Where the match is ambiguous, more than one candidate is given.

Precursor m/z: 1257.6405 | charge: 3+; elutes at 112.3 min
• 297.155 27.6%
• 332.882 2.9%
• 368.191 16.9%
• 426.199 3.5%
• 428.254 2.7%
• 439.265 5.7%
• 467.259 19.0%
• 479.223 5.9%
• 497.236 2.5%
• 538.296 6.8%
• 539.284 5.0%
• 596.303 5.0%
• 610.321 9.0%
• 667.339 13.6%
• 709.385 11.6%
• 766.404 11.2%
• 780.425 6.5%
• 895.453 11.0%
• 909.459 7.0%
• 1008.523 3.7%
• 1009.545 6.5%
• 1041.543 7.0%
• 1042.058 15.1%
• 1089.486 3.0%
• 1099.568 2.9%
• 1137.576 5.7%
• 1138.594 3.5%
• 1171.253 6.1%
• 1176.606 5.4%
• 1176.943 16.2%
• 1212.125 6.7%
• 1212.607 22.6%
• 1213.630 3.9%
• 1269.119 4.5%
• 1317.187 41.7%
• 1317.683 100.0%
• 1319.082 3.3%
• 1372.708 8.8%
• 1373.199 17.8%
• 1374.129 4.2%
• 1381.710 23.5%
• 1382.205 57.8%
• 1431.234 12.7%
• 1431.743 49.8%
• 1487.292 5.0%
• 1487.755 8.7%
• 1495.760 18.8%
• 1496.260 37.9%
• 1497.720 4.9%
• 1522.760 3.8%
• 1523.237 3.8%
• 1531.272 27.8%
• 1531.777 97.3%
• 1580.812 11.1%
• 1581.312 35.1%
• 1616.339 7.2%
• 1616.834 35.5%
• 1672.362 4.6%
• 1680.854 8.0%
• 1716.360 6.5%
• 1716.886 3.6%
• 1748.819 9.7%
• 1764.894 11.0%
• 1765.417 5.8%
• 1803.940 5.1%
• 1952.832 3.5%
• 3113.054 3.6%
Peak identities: internal-PAQ = 297.155 | internal-PAQA = 368.191 | internal-EPAQ = 426.199 | y9++ = 538.296 | b5 = 539.284 | b6 = 610.321 | b7 = 709.385 | b8 = 780.425 | b9 = 909.459 | b10 = 1008.523 | y17++ = 1042.058 | y18++ = 1099.568 | b11 = 1137.576 | y31+++ = 1176.943 | y20++ = 1212.607 | y22++ = 1317.683 | y23-H2O++ = 1373.199 | y23++ = 1382.205 | y24++ = 1431.743 | y25-NH3++ = 1487.755 | y25++ = 1496.260 | y26-H2O++ = 1522.760 | y26-NH3++ = 1523.237 | y26++ = 1531.777 | y27++ = 1581.312 | y28++ = 1616.834 | y29-NH3++ = 1672.362 | y29++ = 1680.854 | y30++ = 1716.360 | y31++ = 1764.894
Leading candidate: IEPAQAVAEVEPLPEDYYTRPVN[Deamidated]LTEVTTLQQR [0.40]; else IEPAQAVAEVEPLPEDYYTRPVNLTEVTTLQQ[Deamidated]R [0.20]; else IEPAQAVAEVEPLPEDYYTRPVNLTEVTTLQ[Deamidated]QR [0.15]

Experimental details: Sample: Cricetulus griseus. Protease for the digest: trypsin. Spectra from Orbitrap Eclipse, fragmentation method HCD.